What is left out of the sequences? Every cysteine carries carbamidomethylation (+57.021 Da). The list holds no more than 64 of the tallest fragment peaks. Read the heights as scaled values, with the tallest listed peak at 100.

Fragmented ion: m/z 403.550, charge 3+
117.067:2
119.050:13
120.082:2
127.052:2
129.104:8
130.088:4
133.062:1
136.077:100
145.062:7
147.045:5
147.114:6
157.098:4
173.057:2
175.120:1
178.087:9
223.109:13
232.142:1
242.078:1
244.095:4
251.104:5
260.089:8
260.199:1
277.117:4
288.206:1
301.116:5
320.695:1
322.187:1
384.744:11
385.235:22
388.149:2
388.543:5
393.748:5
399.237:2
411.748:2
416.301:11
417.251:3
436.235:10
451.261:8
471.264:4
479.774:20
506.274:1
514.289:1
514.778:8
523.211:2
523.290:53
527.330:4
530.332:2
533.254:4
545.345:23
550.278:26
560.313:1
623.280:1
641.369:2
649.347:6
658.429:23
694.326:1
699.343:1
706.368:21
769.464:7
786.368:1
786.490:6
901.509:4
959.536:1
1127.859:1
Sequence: YSGDQLERKL (99%)
PTMs: none
Calculated monoisotopic mass: 1207.6197 Da
Share of listed intensity explained: 70%
Protein: Apoptosis facilitator Bcl-2-like protein 14 (BCL2L14, Q9BZR8)
Position in protein: 218-227
Residues the ladder does not order: K9-L10
Annotated peaks:
m/z 260.20: y2
m/z 416.30: y3
m/z 545.35: y4
m/z 658.43: y5
m/z 786.49: y6
m/z 393.75: y6^2+
m/z 901.51: y7
m/z 451.26: y7^2+
m/z 479.77: y8^2+
m/z 523.29: y9^2+
m/z 251.10: b2
m/z 527.33: y4-18
m/z 769.46: y6-17
m/z 384.74: y6-18^2+
m/z 385.24: y6-17^2+
m/z 471.26: y8-17^2+
m/z 514.29: y9-18^2+
m/z 514.78: y9-17^2+
m/z 223.11: a2
m/z 117.07: internal SG-28
m/z 127.05: internal SG-18
m/z 145.06: internal SG
m/z 173.06: internal GD
m/z 242.08: internal SGD-18
m/z 244.10: internal DQ
m/z 260.09: internal SGD
m/z 301.12: internal GDQ
m/z 388.15: internal SGDQ
m/z 399.24: internal LER
m/z 136.08: immonium Y

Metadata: Organism(s): Homo sapiens. Precursors were fragmented using HCD.